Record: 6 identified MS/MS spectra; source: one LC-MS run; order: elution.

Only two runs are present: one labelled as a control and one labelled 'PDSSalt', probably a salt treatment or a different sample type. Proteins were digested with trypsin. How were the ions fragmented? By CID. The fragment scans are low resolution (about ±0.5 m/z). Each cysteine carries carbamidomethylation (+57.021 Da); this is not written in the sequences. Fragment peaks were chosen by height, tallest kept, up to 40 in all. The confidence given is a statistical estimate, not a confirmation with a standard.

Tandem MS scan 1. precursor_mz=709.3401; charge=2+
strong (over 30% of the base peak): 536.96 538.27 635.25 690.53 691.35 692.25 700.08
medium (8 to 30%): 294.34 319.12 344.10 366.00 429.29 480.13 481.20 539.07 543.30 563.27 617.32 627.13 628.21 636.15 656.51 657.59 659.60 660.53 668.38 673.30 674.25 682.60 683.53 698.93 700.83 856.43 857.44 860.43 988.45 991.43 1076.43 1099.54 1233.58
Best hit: IAGGQQEVCGVGDK (prob. 0.90)
Molecular formula: C57H96N18O22S
Theoretical neutral mass: 1416.6667 Da
Error: -0.8 ppm
Order taken from the database: I1-A2, G3-Q5, Q6-V8, C9-V11, G12-K14
Assigned peaks:
319.12 → y3
538.27 → b6-NH3
539.07 → b6-NH3 isotope
617.32 → y12++ or y6-H2O
635.25 → y6
636.15 → y6 isotope
700.08 → prec-H2O++
991.43 → y9
1099.54 → b11
1233.58 → y12

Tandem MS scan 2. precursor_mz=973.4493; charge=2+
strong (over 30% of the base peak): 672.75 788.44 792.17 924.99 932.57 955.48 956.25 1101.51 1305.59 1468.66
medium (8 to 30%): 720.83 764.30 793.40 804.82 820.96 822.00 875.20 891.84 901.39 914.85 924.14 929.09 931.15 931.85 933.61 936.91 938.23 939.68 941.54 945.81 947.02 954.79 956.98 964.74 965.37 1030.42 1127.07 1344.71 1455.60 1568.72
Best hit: NTYVYGFAEHGTDLGSSK (prob. 0.90)
Molecular formula: C86H124N22O30
Theoretical neutral mass: 1944.8854 Da
Error: -0.7 ppm
Order taken from the database: N1-V4, G6-F7, G11-D13, G15-K18
Assigned peaks:
764.30 → y8
901.39 → y9
964.74 → prec-H2O++
1030.42 → y10
1101.51 → y11
1305.59 → y13
1455.60 → b13
1468.66 → y14
1568.72 → b14

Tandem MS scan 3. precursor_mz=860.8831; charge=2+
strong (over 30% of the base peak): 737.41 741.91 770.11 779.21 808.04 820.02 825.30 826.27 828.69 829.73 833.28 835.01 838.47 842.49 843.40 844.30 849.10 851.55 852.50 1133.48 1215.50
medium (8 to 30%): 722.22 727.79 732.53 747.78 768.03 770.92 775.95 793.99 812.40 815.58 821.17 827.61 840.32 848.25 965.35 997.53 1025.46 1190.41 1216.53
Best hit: KFDDEIRNDYWGY (prob. 0.90)
Molecular formula: C79H105N19O25
Theoretical neutral mass: 1719.7529 Da
Error: -0.7 ppm
Order taken from the database: K1-D4, E5-D9, Y10-Y13
Assigned peaks:
1133.48 → b9
1215.50 → y9
1216.53 → y9 isotope

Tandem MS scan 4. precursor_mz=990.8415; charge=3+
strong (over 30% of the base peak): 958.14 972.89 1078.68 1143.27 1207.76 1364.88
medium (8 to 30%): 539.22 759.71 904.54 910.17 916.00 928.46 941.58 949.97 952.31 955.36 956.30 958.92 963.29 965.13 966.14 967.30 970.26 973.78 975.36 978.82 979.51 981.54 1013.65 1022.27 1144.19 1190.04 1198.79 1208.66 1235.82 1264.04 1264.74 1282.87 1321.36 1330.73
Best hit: ELSNLEELQTLETVESNPDLAEQLKK (prob. 0.90)
Molecular formula: C127H212N32O49
Theoretical neutral mass: 2969.5081 Da
Error: -1.8 ppm
Order taken from the database: E1-L2, T10-K26
Assigned peaks:
539.22 → b5-H2O
928.46 → b8
958.14 → y17++
1022.27 → y18++
1078.68 → y19++
1143.27 → y20++
1198.79 → y21-H2O++
1207.76 → y21++
1264.04 → y22++
1321.36 → y23++
1364.88 → y24++

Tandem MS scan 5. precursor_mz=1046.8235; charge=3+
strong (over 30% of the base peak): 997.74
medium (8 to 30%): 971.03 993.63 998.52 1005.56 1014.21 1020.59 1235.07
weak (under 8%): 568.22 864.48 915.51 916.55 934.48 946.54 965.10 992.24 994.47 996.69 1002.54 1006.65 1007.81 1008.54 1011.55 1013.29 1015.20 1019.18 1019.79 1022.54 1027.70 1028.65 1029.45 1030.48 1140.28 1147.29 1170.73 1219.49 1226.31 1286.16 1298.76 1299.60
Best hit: VEEALKEALEWLDENQTAEKEDYEEK (prob. 0.90)
Molecular formula: C136H208N32O53
Theoretical neutral mass: 3137.4564 Da
Error: -2.5 ppm
Order taken from the database: V1-E2, E3-K6, A8-E10, D13-D22, Y23-K26
Assigned peaks:
568.22 → y4
864.48 → y14++
971.03 → y24+++
1014.21 → y16++
1170.73 → y19++
1235.07 → y20++
1286.16 → b22++
1298.76 → b11
1299.60 → b11 isotope

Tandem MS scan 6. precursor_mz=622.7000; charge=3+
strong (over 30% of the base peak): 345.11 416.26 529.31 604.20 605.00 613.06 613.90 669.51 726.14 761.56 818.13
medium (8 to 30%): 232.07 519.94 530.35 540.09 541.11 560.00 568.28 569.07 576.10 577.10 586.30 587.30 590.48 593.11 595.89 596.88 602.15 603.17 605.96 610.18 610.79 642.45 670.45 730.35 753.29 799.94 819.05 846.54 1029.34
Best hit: FGSPVLNLPEVAIIALGR (prob. 0.90)
Molecular formula: C87H144N22O23
Theoretical neutral mass: 1865.0775 Da
Error: +0.4 ppm
Order taken from the database: F1-L8, P9-A12
Assigned peaks:
232.07 → y2
345.11 → y3
416.26 → y4
519.94 → y10++
529.31 → y5
530.35 → y5 isotope
613.06 → b12++
642.45 → y6
669.51 → b13++
726.14 → b14++
761.56 → b15++
818.13 → b16++
846.54 → b17++